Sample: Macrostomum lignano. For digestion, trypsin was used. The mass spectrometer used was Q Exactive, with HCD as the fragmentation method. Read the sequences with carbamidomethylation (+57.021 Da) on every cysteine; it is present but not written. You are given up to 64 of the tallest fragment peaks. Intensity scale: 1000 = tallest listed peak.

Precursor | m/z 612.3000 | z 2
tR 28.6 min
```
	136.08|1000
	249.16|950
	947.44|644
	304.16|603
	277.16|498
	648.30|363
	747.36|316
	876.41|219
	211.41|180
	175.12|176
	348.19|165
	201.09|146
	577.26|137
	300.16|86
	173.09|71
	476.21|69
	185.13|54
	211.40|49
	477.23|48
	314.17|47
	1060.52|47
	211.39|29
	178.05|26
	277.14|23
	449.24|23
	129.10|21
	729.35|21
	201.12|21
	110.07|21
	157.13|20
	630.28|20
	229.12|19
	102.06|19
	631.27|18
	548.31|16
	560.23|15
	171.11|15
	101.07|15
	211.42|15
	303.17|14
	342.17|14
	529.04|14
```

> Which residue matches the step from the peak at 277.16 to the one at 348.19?
The step is 71.03; alanine (A) has residue mass 71.04 and matches it.

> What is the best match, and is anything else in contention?
YLAEVATGDER (very strong)

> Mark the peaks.
Imm-E 102.06
Imm-Y 136.08
int LA-CO 157.13
int VA 171.11
int AT 173.09
y1 175.12
int LA 185.13
int AE 201.09
int EV-CO 201.12
int EV 229.12
a2 249.16
b2 277.16
int AEV 300.16
y2 304.16
int LAE 314.17
b3 348.19
a4 449.24
y4 476.21
b4 477.23
y5-NH3 560.23
y5 577.26
y6-H2O 630.28
y6-NH3 631.27
y6 648.30
y7-H2O 729.35
y7 747.36
y8 876.41
y9 947.44
y10 1060.52